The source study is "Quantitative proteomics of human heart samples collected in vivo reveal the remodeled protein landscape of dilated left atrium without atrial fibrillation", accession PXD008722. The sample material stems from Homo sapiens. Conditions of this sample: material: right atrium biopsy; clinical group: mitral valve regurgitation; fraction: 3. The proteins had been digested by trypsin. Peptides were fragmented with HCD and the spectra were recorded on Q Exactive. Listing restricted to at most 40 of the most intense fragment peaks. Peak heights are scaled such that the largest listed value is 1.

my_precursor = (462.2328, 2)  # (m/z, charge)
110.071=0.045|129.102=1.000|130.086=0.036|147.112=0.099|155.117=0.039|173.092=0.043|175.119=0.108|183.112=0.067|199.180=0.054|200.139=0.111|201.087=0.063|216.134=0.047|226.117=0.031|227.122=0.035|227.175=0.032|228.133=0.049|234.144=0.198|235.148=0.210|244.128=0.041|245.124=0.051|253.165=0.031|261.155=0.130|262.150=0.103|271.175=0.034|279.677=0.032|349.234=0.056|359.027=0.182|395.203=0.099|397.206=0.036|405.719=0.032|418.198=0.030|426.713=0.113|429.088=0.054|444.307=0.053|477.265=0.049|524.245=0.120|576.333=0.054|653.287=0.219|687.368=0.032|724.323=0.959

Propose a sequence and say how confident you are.
AKAEEYGR, probability 0.99

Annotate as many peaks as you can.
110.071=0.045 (unknown)|129.102=1.000 (unknown)|130.086=0.036 (unknown)|147.112=0.099 (unknown)|155.117=0.039 (unknown)|173.092=0.043 (unknown)|175.119=0.108 (y1)|183.112=0.067 (b2-17)|199.180=0.054 (unknown)|200.139=0.111 (b2)|201.087=0.063 (unknown)|216.134=0.047 (unknown)|226.117=0.031 (unknown)|227.122=0.035 (unknown)|227.175=0.032 (unknown)|228.133=0.049 (unknown)|234.144=0.198 (unknown)|235.148=0.210 (unknown)|244.128=0.041 (unknown)|245.124=0.051 (unknown)|253.165=0.031 (b3-18)|261.155=0.130 (unknown)|262.150=0.103 (unknown)|271.175=0.034 (b3)|279.677=0.032 (unknown)|349.234=0.056 (unknown)|359.027=0.182 (unknown)|395.203=0.099 (y3)|397.206=0.036 (unknown)|405.719=0.032 (unknown)|418.198=0.030 (y7-17^2)|426.713=0.113 (y7^2)|429.088=0.054 (unknown)|444.307=0.053 (unknown)|477.265=0.049 (unknown)|524.245=0.120 (y4)|576.333=0.054 (unknown)|653.287=0.219 (y5)|687.368=0.032 (unknown)|724.323=0.959 (y6)

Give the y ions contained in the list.
y1, y3, y4, y5, y6 and y7.

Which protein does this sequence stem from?
Coiled-coil domain-containing protein 141 (CCDC141, Q6ZP82), residues 884 to 891.

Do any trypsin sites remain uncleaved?
1 altogether: after K2.

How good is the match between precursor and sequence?
The calculated m/z comes out at 462.2327, for an error of +0.2 ppm.